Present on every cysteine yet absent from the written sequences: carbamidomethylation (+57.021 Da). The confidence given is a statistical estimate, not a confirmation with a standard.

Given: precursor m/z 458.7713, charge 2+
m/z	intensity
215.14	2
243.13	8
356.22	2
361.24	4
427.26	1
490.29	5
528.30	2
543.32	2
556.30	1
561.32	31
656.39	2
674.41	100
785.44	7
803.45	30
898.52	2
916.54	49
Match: LELAEK[+86.0368]K - medium; LEIAEK[+86.0368]K - very low
Mass alone cannot separate the I and L versions.
Observed mass: 915.528 Da
Identified fragments (top candidate): 674.41 y5; 916.54 p; 561.32 y4; 803.45 y6; 243.13 b2; 785.44 y6-H2O; 490.29 y3; 361.24 y2; 215.14 a2; 543.32 y4-H2O; 656.39 y5-H2O; 356.22 b3; 528.30 a5; 556.30 b5; 427.26 b4

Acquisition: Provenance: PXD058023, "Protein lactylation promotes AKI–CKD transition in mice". Source species: Mus musculus. The sample: material: kidney. Peptides were generated by digestion with trypsin. The instrument in this experiment was timsTOF Pro. Where isotope peaks gave a fragment's charge, it was converted to its singly charged m/z.